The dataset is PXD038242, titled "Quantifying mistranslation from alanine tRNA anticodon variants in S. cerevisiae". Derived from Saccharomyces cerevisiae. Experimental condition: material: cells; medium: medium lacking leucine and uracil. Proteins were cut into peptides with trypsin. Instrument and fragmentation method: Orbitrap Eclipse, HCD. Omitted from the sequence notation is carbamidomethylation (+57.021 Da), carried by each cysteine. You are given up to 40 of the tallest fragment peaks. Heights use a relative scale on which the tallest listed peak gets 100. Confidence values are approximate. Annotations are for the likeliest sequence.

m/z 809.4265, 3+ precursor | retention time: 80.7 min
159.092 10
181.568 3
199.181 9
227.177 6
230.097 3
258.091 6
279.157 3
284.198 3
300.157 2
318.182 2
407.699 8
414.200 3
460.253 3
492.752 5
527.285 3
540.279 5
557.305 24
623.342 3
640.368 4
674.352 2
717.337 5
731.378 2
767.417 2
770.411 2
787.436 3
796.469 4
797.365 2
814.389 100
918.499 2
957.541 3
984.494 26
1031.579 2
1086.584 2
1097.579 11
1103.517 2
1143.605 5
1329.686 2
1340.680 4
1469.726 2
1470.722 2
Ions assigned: 159.092 (immonium W), 199.181 (a2), 227.177 (b2), 230.097 (internal-PC-CO), 258.091 (internal-PC), 279.157 (y5++), 284.198 (internal-IK(+42.01)), 300.157 (internal-K(+42.01)E), 318.182 (internal-FK(+42.01)), 407.699 (y7++), 414.200 (internal-IDNA), 460.253 (y4), 492.752 (y8++), 540.279 (y5-NH3), 557.305 (y5), 623.342 (b6-NH3), 640.368 (b6), 717.337 (y6), 770.411 (b7-NH3), 787.436 (b7), 797.365 (y7-NH3), 814.389 (y7), 957.541 (b8), 984.494 (y8), 1086.584 (b9), 1097.579 (y9), 1143.605 (b10), 1329.686 (b11), 1340.680 (y11), 1469.726 (y12), 1470.722 (y12 M+1)
What it could be:
- IIIDNAFK(+42.01)EGWIK(+42.01)PCPPSTR 90%
Monoisotopic mass: 2425.2464 Da | Bond coverage: 12 of 19 | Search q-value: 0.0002 | From protein: Glutamate synthase [NADH] (GLT1, Q12680) | Location: 1761-1780 | Species: Saccharomyces cerevisiae | Order taken from the database: I3-A6, P17-R20